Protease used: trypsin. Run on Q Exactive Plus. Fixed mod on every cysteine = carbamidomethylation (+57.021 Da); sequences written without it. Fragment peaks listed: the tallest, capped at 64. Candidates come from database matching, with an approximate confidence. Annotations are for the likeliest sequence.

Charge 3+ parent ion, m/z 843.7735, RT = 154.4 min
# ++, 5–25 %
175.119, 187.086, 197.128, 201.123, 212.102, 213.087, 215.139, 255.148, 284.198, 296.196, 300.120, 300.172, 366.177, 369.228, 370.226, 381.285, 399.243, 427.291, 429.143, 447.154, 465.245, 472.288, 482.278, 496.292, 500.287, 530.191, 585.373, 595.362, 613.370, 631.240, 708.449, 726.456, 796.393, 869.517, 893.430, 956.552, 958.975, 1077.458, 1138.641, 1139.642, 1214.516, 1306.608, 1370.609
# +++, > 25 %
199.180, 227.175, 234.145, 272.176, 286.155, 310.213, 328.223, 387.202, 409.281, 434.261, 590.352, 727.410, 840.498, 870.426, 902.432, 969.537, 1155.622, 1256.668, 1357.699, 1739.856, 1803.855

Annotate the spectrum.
{"b3-H2O+": 310.213, "y16++": 902.432, "a2+": 199.180, "b2+": 227.175, "y7+": 727.410, "y6+": 590.352, "y4+": 434.261, "y10+": 1155.622, "b3+": 328.223, "internal-WL-CO": 272.176, "internal-TVW": 387.202, "y16+": 1803.855, "b4-H2O+": 409.281, "y9+": 969.537, "y8+": 840.498, "y11+": 1256.668, "internal-VW": 286.155, "y16-CH4SO+": 1739.856, "y2+": 234.145, "y12+": 1357.699, "internal-LTVW": 500.287, "y17++": 958.975, "b5-H2O+": 595.362, "internal-WL": 300.172, "internal-TV": 201.123, "internal-PDSM(+15.99)": 447.154, "b5+": 613.370, "y16-H2O++": 893.430, "internal-PD": 213.087, "internal-PDS": 300.120, "b6-H2O+": 708.449, "y14++": 796.393, "a5+": 585.373, "internal-VWLP": 496.292, "internal-LT-H2O": 197.128, "b6+": 726.456, "internal-LT": 215.139, "b4+": 427.291}

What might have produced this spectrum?
LLTVWLPDSM(+15.99)TTWEIHGVSLSK (firm, 99%)

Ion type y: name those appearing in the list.
y2, y4, y6, y7, y8, y9, y10, y11, y12, y14, y16 and y17.

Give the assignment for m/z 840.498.
m/z 840.498 = y8+; the last 8 residues (IHGVSLSK), charge 1+.

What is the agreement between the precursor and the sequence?
The m/z should be 843.7734 in theory, so the error is +0.1 ppm.

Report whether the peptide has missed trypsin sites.
No.